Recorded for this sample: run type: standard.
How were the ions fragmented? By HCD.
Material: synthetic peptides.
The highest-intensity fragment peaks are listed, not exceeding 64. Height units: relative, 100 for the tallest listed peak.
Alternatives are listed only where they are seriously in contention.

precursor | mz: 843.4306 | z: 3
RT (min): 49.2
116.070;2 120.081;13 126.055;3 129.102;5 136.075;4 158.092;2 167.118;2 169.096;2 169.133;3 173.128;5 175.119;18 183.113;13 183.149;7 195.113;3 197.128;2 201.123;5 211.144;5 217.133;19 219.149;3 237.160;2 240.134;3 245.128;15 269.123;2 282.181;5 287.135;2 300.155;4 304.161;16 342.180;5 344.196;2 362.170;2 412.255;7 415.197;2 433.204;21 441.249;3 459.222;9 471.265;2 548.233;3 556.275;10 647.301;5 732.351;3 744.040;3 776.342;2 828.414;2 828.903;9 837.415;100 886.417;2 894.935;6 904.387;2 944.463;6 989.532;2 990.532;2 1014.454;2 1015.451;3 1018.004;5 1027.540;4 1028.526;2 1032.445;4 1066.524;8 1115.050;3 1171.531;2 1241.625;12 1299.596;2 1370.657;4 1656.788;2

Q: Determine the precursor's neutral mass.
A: It is 2527.270 Da, since (m/z − 1.00728) × 3 gives that value.

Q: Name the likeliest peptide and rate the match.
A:
  VTVPPFVDPLFQRQQEVDEER (0.99)

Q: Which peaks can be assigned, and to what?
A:
imm F	120.081
y1-NH3	158.092
internal PP-CO	167.118
internal VP-CO	169.133
a2	173.128
y1	175.119
b2-H2O	183.113
internal PL-CO	183.149
internal PP	195.113
internal VP	197.128
b2	201.123
internal PL	211.144
internal PF-CO	217.133
internal PF	245.128
b3-H2O	282.181
y2-NH3	287.135
y2	304.161
internal PPF	342.180
internal PFV	344.196
internal FVD	362.170
y3-H2O	415.197
y3	433.204
internal VPPF	441.249
internal PFVD	459.222
y4	548.233
internal PPFVD	556.275
y5	647.301
y11 2+	732.351
y6	776.342
y13-H2O 2+	828.414
y13-NH3 2+	828.903
y13 2+	837.415
y14-NH3 2+	886.417
y14 2+	894.935
y15 2+	944.463
y8-H2O	1014.454
y16 2+	1018.004
y17 2+	1066.524
y18 2+	1115.050
y9-NH3	1171.531
y10-NH3	1299.596
y13-NH3	1656.788

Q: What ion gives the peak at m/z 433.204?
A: That's y3 at m/z 433.204, in other words the last 3 residues (EER), charge 1+.

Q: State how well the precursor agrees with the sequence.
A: Error -0.3 ppm vs. calculated m/z 843.4308.

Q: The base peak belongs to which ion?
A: m/z 837.415 is labelled y13 2+, which refers to the last 13 residues (PLFQRQQEVDEER), charge 2+.

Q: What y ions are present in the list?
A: y1, y2, y3, y4, y5, y6, y11, y13, y14, y15, y16, y17 and y18.